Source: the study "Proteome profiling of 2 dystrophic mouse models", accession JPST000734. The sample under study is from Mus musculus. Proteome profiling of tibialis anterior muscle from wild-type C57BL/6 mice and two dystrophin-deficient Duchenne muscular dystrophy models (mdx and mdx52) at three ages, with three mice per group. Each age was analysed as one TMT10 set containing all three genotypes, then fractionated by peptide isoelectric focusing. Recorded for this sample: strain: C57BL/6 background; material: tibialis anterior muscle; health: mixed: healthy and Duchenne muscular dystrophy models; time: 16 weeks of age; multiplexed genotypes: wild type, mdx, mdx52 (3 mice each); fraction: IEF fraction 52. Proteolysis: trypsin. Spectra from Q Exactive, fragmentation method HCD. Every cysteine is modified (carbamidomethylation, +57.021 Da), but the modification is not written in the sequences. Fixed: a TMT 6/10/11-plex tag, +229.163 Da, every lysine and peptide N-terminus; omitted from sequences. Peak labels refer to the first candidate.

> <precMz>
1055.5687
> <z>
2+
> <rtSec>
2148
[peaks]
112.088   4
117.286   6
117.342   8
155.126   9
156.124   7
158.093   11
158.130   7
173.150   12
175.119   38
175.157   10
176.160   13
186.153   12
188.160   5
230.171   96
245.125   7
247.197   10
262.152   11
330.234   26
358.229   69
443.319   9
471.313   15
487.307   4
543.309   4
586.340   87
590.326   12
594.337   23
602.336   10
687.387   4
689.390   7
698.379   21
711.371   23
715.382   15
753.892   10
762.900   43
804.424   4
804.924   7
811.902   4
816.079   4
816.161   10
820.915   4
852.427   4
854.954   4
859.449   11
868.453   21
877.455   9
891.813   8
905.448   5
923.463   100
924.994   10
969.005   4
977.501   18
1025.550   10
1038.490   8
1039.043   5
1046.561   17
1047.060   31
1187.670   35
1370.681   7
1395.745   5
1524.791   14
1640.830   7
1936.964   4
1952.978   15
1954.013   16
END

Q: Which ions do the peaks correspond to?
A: 175.119 y1 +R, 262.152 y2 +S, 590.326 y5 +SQL, 689.390 y6 +V, 852.427 y7 +M[+31.9898], 923.463 y8 +A, 1038.490 y9 +D, 1395.745 y10 +K, 698.379 y10(2+), 1524.791 y11 +E, 762.900 y11(2+), 358.229 b1 +Q, 471.313 b2 +L, 586.340 b3 +D, 715.382 b4 +E, 1187.670 b6 +KD, 711.371 b8(2+) +AM[+31.9898], 804.424 b10(2+) +VS, 868.453 b11(2+) +Q, 924.994 b12(2+) +L, 158.093 y1-17, 245.125 y2-17, 905.448 y8-18, 753.892 y11-18(2+), 811.902 y12-17(2+), 859.449 b11-18(2+), 330.234 a1, 443.319 a2, 687.387 a4, 1046.561 precursor-18(2+), 1047.060 precursor-17(2+), 487.307 internal EK, 602.336 internal DEK, 112.088 imm R-17, 230.171 whole tag, 804.924 b10(2+) 13C

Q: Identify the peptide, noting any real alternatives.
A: QLDEKDAM[+31.9898]VSQLSR
Estimated probability: 90%
Other candidates: n/a

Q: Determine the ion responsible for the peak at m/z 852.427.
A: What appears at m/z 852.427 is y7, namely the last 7 residues (MVSQLSR), charge 1+.

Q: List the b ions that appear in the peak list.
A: b1, b2, b3, b4, b6, b8, b10, b11 and b12.